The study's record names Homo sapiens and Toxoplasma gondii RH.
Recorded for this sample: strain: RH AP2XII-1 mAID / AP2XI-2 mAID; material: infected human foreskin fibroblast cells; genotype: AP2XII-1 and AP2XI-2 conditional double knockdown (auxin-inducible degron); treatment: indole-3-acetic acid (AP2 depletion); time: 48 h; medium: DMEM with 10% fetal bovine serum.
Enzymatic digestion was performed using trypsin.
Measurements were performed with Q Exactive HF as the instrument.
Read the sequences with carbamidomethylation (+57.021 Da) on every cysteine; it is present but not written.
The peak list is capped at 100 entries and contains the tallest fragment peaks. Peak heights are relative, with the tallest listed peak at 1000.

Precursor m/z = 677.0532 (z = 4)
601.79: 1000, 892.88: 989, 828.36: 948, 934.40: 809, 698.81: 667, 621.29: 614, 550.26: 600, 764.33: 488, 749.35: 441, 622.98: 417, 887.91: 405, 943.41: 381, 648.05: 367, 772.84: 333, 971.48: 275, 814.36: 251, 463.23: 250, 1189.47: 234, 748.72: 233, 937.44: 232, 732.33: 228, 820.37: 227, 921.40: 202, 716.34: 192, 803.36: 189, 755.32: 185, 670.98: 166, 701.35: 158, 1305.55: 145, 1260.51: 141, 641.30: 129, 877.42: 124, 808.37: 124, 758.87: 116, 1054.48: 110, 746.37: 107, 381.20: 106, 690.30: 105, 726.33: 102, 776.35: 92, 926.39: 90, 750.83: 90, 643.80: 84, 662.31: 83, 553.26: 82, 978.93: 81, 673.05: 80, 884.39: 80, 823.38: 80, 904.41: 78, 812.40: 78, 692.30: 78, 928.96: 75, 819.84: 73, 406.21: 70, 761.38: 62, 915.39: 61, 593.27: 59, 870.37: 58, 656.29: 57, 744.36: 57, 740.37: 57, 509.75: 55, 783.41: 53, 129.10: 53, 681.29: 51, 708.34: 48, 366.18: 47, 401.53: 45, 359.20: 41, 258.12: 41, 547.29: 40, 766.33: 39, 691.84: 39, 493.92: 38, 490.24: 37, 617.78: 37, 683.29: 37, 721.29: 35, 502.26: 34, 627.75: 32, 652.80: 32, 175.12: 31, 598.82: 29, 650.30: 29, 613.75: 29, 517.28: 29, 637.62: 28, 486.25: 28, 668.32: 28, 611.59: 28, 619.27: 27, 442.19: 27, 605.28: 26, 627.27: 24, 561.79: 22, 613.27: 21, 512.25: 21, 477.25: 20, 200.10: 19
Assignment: GSTQENHLREEDMQETAQASGGSSR, almost certain
Chemical formula: C104H169N37O46S; Monoisotopic mass: 2704.1743 Da; Precursor error: +3.5 ppm; Protein match: PhoD-like phosphatase (BN1205_056090, B9QIR8); Residues: 971-995; Observed mass: 2704.184 Da; Residues the ladder does not order: G1-R9, G22-S24
Ions assigned:
y1 175.12
y4 406.21
y5 463.23
y6 550.26
y7 621.29
y8 749.35
b9(2+) 512.25
b11(2+) 641.30
b12(2+) 698.81
b13(2+) 764.33
b14(2+) 828.36
b15(2+) 892.88
b16(2+) 943.41
b17(2+) 978.93
y8-NH3 732.33
y8-H2O(2+) 366.18
y9-NH3 803.36
y10-NH3 904.41
b12-NH3(2+) 690.30
b13-H2O(2+) 755.32
b14-NH3(2+) 819.84
b16-H2O(2+) 934.40
internal-AQ 200.10